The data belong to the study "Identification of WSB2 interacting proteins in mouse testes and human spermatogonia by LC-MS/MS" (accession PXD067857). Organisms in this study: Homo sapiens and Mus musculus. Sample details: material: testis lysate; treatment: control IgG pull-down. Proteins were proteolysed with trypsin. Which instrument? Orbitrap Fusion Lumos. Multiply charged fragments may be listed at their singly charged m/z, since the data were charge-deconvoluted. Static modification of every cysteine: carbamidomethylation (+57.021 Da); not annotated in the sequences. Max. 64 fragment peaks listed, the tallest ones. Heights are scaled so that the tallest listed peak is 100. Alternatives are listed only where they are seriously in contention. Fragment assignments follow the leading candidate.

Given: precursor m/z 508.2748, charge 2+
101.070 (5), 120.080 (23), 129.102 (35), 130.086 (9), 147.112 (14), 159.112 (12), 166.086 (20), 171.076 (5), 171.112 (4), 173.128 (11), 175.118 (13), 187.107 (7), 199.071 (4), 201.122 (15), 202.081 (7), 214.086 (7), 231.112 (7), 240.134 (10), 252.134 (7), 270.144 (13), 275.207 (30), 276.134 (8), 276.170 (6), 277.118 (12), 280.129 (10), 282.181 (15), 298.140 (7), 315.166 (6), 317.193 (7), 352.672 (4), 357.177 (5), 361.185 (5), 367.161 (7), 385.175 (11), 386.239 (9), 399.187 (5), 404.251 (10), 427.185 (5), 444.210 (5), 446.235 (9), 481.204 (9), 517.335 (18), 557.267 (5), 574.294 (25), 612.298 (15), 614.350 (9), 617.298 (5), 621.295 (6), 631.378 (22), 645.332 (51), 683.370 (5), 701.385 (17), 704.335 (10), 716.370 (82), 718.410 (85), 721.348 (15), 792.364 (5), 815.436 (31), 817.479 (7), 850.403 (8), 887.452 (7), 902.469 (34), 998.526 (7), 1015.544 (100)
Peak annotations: 147.112: y1 | 275.207: y2 | 404.251: y3 | 517.335: y4 | 631.378: y5 | 718.410: y6 | 817.479: y7 | 199.071: b2 | 298.140: b3 | 385.175: b4 | 612.298: b6 | 129.102: y1-H2O | 130.086: y1-NH3 | 386.239: y3-H2O | 614.350: y5-NH3 | 701.385: y6-NH3 | 280.129: b3-H2O | 367.161: b4-H2O | 481.204: b5-H2O | 171.076: a2 | 270.144: a3 | 357.177: a4 | 1015.544: p | 315.166: int SNL | 444.210: int SNLE | 101.070: imm(Q)
ID: [Gln->pyro-Glu]-QSVSNLEKK
Estimated confidence: very strong, 99%
Mods: cyclisation to pyroglutamate on the N-terminus | Chemical formula: C43H74N12O16 | Theoretical neutral mass: 1014.5346 Da | Precursor error: +0.5 ppm | Bonds covered: 7 of 8 | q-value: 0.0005 | Protein match: Myosin-9 (Myh9, Q8VDD5) | Residues: 1434-1442 | Neutral mass: 1014.535 Da